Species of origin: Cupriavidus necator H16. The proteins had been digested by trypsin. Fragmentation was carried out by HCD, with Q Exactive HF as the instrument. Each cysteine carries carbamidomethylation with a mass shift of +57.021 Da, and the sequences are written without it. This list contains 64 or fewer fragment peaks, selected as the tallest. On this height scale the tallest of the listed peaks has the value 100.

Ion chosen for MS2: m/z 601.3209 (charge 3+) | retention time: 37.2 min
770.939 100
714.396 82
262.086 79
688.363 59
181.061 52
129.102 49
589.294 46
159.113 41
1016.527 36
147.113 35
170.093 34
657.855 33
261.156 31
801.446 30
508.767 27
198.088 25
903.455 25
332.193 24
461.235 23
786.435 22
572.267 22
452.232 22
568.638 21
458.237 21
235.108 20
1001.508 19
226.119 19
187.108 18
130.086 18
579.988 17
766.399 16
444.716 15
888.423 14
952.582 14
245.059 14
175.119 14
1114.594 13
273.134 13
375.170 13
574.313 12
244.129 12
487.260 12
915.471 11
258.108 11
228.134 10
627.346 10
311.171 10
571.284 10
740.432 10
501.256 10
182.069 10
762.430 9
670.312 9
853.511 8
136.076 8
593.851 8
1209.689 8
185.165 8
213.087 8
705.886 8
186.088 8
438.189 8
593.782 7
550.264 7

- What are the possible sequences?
  NM(ox)LIDRELLVQEANK
Estimated probability: 99%
Also possible: none

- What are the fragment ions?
  129.10 (y1-H2O), 130.09 (y1-NH3), 147.11 (y1), 186.09 (int. AN), 198.09 (b2-CH4SO), 228.13 (int. VQ), 244.13 (y2-NH3), 245.06 (b2-NH3), 258.11 (int. QE), 261.16 (y2), 262.09 (b2), 311.17 (b3-CH4SO), 332.19 (y3), 375.17 (b3), 444.72 (b7++), 461.24 (y4), 501.26 (b8++), 571.28 (y5-H2O), 572.27 (y5-NH3), 579.99 (precursor-CH4SO+++), 589.29 (y5), 657.86 (y11++), 688.36 (y6), 705.89 (y12-NH3++), 714.40 (y12++), 762.43 (y13-NH3++), 770.94 (y13++), 801.45 (y7), 888.42 (b7), 1001.51 (b8), 1114.59 (b9)

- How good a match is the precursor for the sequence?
  Referenced to the computed m/z of 601.3207, the error is +0.3 ppm.

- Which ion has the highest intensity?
  Peak m/z 770.939 -> y13++: the last 13 residues (LIDRELLVQEANK), charge 2+.